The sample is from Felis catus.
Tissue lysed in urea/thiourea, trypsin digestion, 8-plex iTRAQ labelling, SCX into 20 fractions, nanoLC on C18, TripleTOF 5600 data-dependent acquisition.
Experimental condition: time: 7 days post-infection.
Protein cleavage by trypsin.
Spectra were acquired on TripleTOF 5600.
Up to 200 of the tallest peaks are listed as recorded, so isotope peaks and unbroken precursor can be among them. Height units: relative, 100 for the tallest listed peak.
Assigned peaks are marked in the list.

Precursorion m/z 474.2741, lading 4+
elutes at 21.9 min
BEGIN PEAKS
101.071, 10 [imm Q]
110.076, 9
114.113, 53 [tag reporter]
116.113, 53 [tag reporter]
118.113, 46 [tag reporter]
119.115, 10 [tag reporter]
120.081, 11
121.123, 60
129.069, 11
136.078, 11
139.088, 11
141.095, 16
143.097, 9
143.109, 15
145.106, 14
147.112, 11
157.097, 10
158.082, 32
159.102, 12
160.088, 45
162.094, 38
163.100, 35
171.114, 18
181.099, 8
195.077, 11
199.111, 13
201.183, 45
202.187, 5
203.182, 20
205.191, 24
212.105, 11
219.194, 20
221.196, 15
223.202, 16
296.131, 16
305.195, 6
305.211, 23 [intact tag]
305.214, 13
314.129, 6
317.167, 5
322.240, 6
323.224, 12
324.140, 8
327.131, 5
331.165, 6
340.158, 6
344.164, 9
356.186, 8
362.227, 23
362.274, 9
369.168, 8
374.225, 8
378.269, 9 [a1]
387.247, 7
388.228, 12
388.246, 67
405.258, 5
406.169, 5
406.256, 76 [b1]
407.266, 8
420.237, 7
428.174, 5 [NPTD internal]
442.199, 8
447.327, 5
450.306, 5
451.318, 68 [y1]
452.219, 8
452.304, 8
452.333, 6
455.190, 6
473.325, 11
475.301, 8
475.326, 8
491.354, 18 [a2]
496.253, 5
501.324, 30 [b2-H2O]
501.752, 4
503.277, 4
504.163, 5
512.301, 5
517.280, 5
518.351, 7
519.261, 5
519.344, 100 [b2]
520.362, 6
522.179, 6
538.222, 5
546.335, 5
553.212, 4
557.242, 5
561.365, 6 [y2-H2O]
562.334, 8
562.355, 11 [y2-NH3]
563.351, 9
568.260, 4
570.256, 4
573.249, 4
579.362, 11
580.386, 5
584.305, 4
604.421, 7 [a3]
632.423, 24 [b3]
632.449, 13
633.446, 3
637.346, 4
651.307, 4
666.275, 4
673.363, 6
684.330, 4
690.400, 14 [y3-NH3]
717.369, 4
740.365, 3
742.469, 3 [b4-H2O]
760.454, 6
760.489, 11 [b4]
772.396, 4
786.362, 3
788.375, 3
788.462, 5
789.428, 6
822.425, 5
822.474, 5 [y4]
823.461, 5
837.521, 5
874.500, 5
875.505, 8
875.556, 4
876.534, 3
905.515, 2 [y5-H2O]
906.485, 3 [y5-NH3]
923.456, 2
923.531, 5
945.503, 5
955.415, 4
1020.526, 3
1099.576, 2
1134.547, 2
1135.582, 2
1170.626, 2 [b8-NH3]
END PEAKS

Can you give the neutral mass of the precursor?
Subtract 1.00728 from the m/z and multiply the result by 4: 1893.067 Da.

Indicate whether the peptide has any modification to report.
Yes. To be listed: an iTRAQ 8-plex tag on the N-terminus and an iTRAQ 8-plex tag on K11.

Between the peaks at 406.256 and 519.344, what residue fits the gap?
Difference 113.088, in line with leucine or isoleucine (L/I) (residue mass 113.084).

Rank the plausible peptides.
1) [iTRAQ8plex]-TIIQNPTDQQK[iTRAQ8plex] (prob. 99%)

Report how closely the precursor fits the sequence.
By calculation the m/z is 474.2768, which means an error of -5.7 ppm.